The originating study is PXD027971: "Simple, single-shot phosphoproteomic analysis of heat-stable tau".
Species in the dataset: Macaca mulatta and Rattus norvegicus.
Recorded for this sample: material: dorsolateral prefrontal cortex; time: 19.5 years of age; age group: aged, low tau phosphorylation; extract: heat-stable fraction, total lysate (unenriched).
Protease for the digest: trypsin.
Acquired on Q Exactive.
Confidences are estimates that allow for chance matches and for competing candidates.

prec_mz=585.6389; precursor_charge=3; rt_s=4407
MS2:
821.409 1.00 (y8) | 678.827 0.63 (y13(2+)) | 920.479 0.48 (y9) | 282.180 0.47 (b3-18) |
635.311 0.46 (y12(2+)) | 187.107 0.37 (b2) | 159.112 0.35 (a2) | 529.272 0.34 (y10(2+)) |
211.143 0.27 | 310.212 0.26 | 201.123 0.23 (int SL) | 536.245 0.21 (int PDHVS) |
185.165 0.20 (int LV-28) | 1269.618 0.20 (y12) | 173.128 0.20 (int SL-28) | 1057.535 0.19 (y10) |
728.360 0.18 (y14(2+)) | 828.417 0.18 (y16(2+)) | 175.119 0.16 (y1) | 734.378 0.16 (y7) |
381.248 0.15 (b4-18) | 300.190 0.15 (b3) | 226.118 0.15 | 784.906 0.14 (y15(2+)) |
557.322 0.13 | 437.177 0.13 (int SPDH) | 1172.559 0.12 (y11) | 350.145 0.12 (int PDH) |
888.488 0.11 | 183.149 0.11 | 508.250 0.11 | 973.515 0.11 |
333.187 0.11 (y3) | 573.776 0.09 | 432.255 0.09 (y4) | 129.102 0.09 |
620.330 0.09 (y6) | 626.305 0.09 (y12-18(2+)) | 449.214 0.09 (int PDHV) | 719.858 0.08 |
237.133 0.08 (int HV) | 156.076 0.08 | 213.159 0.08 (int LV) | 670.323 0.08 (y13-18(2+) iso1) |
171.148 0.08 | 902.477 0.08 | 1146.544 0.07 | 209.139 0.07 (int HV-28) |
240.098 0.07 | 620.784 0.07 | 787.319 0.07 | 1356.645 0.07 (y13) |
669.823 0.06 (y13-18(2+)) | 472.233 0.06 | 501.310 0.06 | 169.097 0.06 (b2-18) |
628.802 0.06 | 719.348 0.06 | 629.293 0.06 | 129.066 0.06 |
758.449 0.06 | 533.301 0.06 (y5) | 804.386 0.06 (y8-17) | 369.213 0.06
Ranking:
  VSLVSPDHVSNSTVSAR, probability 99%
PTMs: none; Molecular formula: C73H123N23O27; Calculated monoisotopic mass: 1753.8959 Da; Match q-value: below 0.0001; Protein match: Uncharacterized protein C2orf55 (C2orf55, H9EYH9); Position in protein: 181-197; Species: Macaca mulatta